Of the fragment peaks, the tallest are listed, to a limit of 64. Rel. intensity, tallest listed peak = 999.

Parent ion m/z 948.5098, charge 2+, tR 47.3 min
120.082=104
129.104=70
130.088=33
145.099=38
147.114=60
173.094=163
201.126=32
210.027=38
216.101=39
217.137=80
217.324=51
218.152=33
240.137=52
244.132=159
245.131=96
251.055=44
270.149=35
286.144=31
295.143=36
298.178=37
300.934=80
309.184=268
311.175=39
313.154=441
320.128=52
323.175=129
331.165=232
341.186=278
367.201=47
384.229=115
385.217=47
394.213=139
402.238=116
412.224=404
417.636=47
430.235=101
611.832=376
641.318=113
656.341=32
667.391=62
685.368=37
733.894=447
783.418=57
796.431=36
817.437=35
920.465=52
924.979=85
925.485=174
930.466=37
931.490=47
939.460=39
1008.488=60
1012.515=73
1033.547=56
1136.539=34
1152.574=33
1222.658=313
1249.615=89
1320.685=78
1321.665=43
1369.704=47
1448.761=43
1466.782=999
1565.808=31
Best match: TAASVPFPLSEEHAQLAK (99%)
PTMs: none
Formula: C85H134N22O27
Calculated monoisotopic mass: 1894.9789 Da
Precursor mass error: +13.8 ppm
Matched intensity: 66%
Residues whose order the peaks leave open: T1-A2, P8-L9, H13-L16
Annotation: imm. F = 120.082, y1-H2O = 129.104, y1-NH3 = 130.088, a2 = 145.099, y1 = 147.114, b2 = 173.094, y2-NH3 = 201.126, internal-PF-CO = 217.137, y2 = 218.152, b3 = 244.132, internal-PF = 245.131, internal-PLS = 298.178, b4-H2O = 313.154, b4 = 331.165, internal-AQLA = 384.229, a5 = 402.238, b5-H2O = 412.224, b5 = 430.235, y11++ = 611.832, y6 = 667.391, y12++ = 685.368, y13++ = 733.894, y8 = 925.485, y9 = 1012.515, y11 = 1222.658, y13-H2O = 1448.761, y13 = 1466.782

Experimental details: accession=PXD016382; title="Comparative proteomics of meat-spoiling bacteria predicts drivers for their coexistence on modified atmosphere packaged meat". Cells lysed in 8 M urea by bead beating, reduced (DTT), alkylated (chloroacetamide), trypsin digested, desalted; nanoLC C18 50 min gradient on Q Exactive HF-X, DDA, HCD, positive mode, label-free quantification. Sample conditions: material: bacterial cells; medium: meat simulation medium; time: exponential growth phase. Proteins were proteolysed with trypsin. Instrument and fragmentation method: Q Exactive HF-X, HCD.